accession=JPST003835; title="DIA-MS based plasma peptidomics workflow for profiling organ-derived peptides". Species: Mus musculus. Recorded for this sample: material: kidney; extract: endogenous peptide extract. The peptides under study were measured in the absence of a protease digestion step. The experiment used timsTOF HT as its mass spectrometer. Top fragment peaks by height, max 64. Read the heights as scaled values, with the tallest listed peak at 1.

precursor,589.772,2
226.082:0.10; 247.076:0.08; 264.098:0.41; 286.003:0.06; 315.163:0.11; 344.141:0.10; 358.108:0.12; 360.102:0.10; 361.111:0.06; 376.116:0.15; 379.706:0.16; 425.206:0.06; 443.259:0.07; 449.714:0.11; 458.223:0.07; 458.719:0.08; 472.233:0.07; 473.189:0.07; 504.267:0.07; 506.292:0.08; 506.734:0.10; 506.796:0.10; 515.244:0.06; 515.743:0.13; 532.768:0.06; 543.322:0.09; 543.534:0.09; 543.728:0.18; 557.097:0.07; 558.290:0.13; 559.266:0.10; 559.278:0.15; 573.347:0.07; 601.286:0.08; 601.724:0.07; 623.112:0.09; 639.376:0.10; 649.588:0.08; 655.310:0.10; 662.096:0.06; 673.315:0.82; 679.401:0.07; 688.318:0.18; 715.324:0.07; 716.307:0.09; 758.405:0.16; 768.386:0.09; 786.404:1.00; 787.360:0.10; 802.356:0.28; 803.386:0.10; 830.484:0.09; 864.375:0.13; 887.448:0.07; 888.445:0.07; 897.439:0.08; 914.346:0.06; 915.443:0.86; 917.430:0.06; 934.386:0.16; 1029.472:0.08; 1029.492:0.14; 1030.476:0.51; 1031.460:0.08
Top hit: GGLSKDDIENM [secure, 99%]
PTMs: none | Calculated mass: 1177.5285 Da | Backbone bonds with an ion: 7 of 10 | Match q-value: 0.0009 | Source protein: Stress-70 protein, mitochondrial (Hspa9, P38647) | Residues: 551-561 | Species: Mus musculus
Peak labels:
786.40: b8
915.44: b9
673.32: b7
264.10: y2
758.41: a8
934.39: y8-NH3
376.12: y3-NH3
1029.49: b10
558.29: b6
864.38: y7
449.71: b9-NH3 2+
315.16: b4
506.73: b10-NH3 2+
655.31: b7-H2O
768.39: b8-H2O
247.08: y2-NH3
897.44: b9-H2O
458.22: b9 2+
888.45: a9 iso1
443.26: b5
473.19: int. DDIE
887.45: a9
515.24: b10 2+